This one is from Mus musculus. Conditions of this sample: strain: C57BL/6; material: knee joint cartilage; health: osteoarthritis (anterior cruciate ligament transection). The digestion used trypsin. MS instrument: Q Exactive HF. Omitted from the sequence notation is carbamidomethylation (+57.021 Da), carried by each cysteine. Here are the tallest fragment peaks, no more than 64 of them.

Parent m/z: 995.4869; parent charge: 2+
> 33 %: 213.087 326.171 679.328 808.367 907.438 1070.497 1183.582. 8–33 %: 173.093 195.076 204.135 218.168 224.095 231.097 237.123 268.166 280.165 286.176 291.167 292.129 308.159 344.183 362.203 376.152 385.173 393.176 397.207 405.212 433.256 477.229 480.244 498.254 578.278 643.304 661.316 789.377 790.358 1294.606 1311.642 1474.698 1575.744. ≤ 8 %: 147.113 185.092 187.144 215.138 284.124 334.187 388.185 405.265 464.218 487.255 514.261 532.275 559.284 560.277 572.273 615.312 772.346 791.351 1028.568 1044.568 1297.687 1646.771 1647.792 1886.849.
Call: ETIATYQLYVETTDASGK - 99%
PTMs: none
Molecular formula: C87H136N20O33
Calculated monoisotopic mass: 1988.9579 Da
Error: +0.7 ppm
Bonds covered: 16 of 17
Order not shown by the fragments: E1-T2
Peak annotations:
1070.497	y10
1183.582	y11
907.438	y9
808.367	y8
679.328	b6
326.171	b3-H2O
213.087	b2-H2O
362.203	y4
1474.698	y13
578.278	y6
291.167	y3
1311.642	b11
231.097	b2
498.254	b5-H2O
344.183	b3
477.229	y5
790.358	b7-NH3
661.316	b6-H2O
1294.606	b11-NH3
292.129	int YQ
268.166	int TIA-H2O
397.207	b4-H2O
1575.744	y14
393.176	int TYQ
405.212	int YQL
204.135	y2
789.377	b7-H2O
173.093	int AT
286.176	int TIA
215.138	int TI
147.113	y1
1646.771	y15
187.144	int TI-CO